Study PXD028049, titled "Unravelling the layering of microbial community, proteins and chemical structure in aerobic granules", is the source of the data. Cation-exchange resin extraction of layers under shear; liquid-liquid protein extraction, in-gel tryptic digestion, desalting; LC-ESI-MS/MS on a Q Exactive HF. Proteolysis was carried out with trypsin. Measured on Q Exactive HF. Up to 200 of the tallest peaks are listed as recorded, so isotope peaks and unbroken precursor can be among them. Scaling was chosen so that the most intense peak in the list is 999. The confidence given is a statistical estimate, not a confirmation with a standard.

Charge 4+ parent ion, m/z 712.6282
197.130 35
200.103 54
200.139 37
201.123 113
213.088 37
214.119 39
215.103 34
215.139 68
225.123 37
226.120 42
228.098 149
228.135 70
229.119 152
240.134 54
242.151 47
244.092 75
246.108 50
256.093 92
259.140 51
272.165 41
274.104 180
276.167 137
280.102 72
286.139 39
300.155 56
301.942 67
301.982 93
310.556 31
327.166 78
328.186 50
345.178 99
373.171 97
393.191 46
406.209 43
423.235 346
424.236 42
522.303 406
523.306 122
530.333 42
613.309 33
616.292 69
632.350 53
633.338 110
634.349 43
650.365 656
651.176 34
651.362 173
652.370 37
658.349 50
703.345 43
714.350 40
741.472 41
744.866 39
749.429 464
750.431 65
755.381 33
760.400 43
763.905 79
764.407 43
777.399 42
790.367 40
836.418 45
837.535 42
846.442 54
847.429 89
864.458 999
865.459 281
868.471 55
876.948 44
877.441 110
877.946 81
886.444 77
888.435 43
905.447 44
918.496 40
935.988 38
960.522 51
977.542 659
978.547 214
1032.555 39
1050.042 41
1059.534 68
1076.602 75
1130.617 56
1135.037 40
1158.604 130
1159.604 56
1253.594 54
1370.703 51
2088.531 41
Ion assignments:
mz,ion
276.167,y2
423.235,y3
522.303,y4
650.365,y5
749.429,y6
864.458,y7
977.542,y8
1076.602,y9
274.104,b3
373.171,b4
616.292,b6
790.367,b8
1059.534,b10
1158.604,b11
1370.703,b13
714.350,b14²⁺
763.905,b15²⁺
886.444,b18²⁺
935.988,b19²⁺
1050.042,b21²⁺
259.140,y2-NH3
406.209,y3-NH3
632.350,y5-H2O
633.338,y5-NH3
846.442,y7-H2O
847.429,y7-NH3
960.522,y8-NH3
256.093,b3-H2O
755.381,b15-NH3²⁺
877.441,b18-H2O²⁺
246.108,a3
345.178,a4
1130.617,a11
197.130,internal VP
200.139,internal VQ-CO
201.123,internal SL
213.088,internal PN[+0.9840]
215.103,internal DV
228.135,internal VQ
229.119,internal ID
328.186,internal VID
424.236,y3 13C
523.306,y4 13C
651.362,y5 13C
652.370,y5 13C2
750.431,y6 13C
764.407,b15²⁺ 13C
865.459,y7 13C
877.946,b18-H2O²⁺ 13C
978.547,y8 13C
1159.604,b11 13C
Putative peptide: ASDVKDSSLRVPN[+0.9840]GVSGTVIDVQVFTR
Probability correct: 95%
Runners-up: none
PTMs: deamidation on N13
Calculated mass: 2846.4774 Da
Explained intensity: 78%
Backbone bonds with an ion: 17 of 26
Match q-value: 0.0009
Measured neutral mass: 2846.484 Da